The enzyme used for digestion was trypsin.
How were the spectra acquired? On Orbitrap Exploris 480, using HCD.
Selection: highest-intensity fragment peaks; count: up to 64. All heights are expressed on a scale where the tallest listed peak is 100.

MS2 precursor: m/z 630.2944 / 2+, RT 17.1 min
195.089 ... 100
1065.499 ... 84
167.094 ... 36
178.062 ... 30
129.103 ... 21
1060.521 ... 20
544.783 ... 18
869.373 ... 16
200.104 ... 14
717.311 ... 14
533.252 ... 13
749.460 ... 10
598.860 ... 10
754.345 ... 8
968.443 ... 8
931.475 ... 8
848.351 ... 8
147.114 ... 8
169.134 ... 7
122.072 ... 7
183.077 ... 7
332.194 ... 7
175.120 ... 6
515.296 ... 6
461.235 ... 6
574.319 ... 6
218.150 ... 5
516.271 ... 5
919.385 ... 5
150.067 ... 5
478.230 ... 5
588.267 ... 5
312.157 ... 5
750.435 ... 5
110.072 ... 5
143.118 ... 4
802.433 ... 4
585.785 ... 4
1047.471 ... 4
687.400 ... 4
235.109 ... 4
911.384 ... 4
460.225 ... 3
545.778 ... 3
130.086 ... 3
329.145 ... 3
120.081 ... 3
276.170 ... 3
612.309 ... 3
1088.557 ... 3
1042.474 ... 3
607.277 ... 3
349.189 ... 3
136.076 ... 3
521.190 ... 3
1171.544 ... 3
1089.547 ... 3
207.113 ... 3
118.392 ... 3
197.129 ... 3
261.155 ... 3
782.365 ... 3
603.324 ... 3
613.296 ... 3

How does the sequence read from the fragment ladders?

Neutral precursor mass: 1258.574 Da, from m/z 630.2944 at charge 2+.

From the C-terminus, the y series, with water plus one proton (19.018) as its origin:
y1 147.114: +128.096 = K
y2 218.150: +71.036 = A
y3 349.189: +131.039 = M
y4 478.230: +129.041 = E
y5 607.277: +129.047 = E
y6 754.345: +147.068 = F
y7 869.373: +115.028 = D
y8 968.443: +99.070 = V
y9 1065.499: +97.056 = P
Subtract the last y ion from the whole peptide (MH+): 194.08 = perhaps G + H (order unknown)

b series, reading in from the N-terminus, initial value a proton (1.007):
b2 195.089: +194.082 = perhaps G + H (order unknown)
b(n) 911.384: +716.295 = an unread stretch
Subtracting water and the last b ion from MH+: 330.19 = an unread stretch

Result: <194.082>PVDFEEMAK, incomplete where a mass is shown.

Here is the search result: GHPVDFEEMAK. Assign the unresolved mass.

GH accounts for the 194.082 gap (calc. 194.080).
The whole peptide comes to 1258.565 Da, against 1258.574 measured.

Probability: 99%
Peak identities: 110.072 imm. H, 120.081 imm. F, 129.103 y1-H2O+, 130.086 y1-NH3+, 147.114 y1+, 167.094 a2+, 169.134 int PV-CO, 195.089 b2+, 197.129 int PV, 218.150 y2+, 312.157 int PVD, 349.189 y3+, 460.225 y4-H2O+, 478.230 y4+, 521.190 int DFEE, 533.252 y9++, 588.267 int PVDFE, 607.277 y5+, 717.311 int PVDFEE, 754.345 y6+, 869.373 y7+, 911.384 b8+, 968.443 y8+, 1047.471 y9-H2O+, 1065.499 y9+